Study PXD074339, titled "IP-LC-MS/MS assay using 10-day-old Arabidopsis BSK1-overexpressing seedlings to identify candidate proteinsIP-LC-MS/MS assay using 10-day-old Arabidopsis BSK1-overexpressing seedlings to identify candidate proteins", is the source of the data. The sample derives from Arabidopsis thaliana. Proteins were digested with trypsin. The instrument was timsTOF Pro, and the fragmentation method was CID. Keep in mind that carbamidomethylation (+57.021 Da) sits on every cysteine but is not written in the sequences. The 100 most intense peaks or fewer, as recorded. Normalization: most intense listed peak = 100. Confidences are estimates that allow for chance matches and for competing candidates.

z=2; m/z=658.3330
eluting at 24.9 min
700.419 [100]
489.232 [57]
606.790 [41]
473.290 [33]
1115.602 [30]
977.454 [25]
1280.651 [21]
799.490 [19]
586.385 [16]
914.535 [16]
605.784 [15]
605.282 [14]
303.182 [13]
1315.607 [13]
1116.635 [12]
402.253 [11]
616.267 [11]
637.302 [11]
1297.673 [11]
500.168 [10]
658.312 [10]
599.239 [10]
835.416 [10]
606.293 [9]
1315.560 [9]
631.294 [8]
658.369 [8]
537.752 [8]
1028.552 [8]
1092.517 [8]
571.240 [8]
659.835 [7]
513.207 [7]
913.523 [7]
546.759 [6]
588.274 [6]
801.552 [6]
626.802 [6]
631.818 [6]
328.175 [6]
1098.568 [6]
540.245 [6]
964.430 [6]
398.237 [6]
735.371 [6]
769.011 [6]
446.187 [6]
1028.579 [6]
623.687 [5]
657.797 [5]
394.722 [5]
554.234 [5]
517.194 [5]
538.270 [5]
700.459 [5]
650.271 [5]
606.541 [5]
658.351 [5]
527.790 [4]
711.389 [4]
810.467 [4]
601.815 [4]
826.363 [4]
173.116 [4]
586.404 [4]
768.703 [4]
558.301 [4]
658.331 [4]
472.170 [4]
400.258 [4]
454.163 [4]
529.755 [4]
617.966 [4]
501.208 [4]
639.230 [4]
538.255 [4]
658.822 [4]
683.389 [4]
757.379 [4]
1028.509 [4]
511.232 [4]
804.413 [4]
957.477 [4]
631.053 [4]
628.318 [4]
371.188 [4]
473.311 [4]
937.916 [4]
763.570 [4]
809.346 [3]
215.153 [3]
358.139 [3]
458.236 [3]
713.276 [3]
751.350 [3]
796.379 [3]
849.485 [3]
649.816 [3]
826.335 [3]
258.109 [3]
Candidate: AESDNVNIAVGAR 99%
Molecular formula: C53H90N18O21
Mass error: -1.0 ppm
Share of listed intensity explained: 34%
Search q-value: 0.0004
Observed mass: 1314.651 Da
Peptide ends: one end was not made by the enzyme
Order taken from the database: A1-E2, G11-R13
Explained peaks:
303.182 → y3
402.253 → y4
473.290 → y5
500.168 → b5-NH3
517.194 → b5
558.301 → y11++
586.385 → y6
588.274 → a6
599.239 → b6-NH3
616.267 → b6
683.389 → y7-NH3
700.419 → y7
713.276 → b7-NH3
799.490 → y8
826.363 → b8-NH3
913.523 → y9
1028.552 → y10
1098.568 → y11-NH3
1115.602 → y11